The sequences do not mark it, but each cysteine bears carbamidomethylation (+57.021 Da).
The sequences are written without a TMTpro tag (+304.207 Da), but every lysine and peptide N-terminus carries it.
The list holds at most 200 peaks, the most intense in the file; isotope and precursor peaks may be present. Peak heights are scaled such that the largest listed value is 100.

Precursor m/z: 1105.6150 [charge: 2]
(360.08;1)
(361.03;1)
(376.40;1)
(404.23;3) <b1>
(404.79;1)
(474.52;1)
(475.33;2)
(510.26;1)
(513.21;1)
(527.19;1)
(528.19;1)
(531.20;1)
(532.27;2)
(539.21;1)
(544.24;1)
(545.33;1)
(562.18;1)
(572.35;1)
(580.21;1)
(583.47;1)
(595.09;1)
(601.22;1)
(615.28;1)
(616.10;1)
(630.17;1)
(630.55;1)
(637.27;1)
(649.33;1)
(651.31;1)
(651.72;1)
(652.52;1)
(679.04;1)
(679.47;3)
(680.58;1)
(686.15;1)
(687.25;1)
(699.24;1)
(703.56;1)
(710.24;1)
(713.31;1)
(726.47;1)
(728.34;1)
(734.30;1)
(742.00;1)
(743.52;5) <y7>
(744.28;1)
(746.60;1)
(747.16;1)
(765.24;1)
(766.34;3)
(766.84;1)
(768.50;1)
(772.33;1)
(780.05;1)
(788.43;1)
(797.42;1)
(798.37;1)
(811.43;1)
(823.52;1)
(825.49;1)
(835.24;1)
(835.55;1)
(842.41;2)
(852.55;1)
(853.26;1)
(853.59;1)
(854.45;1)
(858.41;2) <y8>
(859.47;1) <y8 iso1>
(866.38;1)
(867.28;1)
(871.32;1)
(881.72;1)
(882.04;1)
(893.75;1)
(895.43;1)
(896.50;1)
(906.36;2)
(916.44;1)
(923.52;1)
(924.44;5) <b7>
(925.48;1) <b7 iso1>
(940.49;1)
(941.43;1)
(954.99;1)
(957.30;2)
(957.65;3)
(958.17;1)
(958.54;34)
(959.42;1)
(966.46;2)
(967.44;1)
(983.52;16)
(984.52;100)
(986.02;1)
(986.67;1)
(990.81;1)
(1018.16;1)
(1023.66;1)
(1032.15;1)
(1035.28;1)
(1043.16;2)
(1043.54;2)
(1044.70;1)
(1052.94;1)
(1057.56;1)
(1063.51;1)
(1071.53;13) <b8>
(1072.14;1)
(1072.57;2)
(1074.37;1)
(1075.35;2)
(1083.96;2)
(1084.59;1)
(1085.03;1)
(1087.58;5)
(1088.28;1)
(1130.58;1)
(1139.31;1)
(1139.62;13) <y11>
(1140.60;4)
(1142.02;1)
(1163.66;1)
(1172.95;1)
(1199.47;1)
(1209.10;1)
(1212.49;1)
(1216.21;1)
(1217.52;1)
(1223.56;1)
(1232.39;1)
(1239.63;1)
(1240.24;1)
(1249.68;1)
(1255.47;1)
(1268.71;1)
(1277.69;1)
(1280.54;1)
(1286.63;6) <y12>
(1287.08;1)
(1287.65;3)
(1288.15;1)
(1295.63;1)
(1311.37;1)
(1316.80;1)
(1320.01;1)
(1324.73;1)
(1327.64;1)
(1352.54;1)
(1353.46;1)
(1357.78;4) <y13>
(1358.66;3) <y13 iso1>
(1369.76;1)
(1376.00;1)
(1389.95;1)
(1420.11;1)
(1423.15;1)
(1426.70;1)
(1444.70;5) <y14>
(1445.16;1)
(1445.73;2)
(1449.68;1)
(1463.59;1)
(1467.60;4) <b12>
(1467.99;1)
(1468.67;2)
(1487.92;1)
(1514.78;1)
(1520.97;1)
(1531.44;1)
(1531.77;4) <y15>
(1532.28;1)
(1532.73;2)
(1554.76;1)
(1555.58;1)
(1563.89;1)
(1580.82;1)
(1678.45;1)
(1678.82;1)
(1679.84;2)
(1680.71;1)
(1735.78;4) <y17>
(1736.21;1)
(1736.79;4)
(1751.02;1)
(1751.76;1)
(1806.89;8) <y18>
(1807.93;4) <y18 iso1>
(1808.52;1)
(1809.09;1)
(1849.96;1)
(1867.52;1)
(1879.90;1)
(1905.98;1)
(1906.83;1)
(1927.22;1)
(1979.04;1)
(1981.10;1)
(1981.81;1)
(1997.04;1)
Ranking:
1) VAGFSSAFPALDIVAVADR (confidence 0.99)
Formula: C95[13C]7H161N23[15N]2O29
Calculated mass: 2209.2068 Da
Precursor mass error: +3.9 ppm
Bonds covered: 9 of 18
Source protein: NAD-specific glutamate dehydrogenase, large form (KY5_3163c, A0A291Q8Z4)
Position in protein: 1508-1526
Protein's organism: Streptomyces formicae
Order taken from the database: G3-F4, P9-L11, I13-R19

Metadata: The sample under study is from Streptomyces formicae. The sample: material: whole-cell biomass; medium: SFM agar; time: 5 days growth. The protease used was trypsin. The peptide ions were fragmented by CID; the mass spectrometer was Orbitrap Eclipse. Fragments were measured at unit resolution, so match them within 0.5 m/z.